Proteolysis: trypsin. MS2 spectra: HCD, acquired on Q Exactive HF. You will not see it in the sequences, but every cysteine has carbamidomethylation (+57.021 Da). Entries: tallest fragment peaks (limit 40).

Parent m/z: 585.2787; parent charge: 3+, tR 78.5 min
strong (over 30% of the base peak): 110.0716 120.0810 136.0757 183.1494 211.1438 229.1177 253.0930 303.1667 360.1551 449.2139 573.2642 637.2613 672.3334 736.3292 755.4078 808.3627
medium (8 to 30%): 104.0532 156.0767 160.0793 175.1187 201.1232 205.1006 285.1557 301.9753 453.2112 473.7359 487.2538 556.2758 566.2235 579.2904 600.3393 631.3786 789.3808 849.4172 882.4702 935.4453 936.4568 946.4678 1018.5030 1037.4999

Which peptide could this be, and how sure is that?
HDPVPFDPLVADM[Oxidation]ER
Assignment confidence: 0.99

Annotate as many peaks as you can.
449.2139 b4 | 808.3627 b7 | 637.2613 y5 | 360.1551 y6-NH3^2+ | 736.3292 y6 | 253.0930 b2 | 672.3334 y6-CH4SO | 183.1494 int. PL-CO | 573.2642 y5-CH4SO | 211.1438 int. PL | 110.0716 Imm-H | 120.0810 Imm-F | 453.2112 b8^2+ | 104.0532 Imm-M | 566.2235 y4 | 473.7359 y8^2+ | 946.4678 y8 | 556.2758 int. PVPFD | 1018.5030 b9 | 849.4172 y7 | 175.1187 y1 | 882.4702 y8-CH4SO

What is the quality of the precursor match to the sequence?
The calculated m/z is 585.2787, so the error is +0.1 ppm.

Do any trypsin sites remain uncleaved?
Count: 0.

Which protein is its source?
Calcium-binding EF hand family protein (MAH20.14, Q9FNN0), residues 56 to 70 (other genes whose proteins hold it: 1).

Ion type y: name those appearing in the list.
y1, y4, y5, y6, y7 and y8.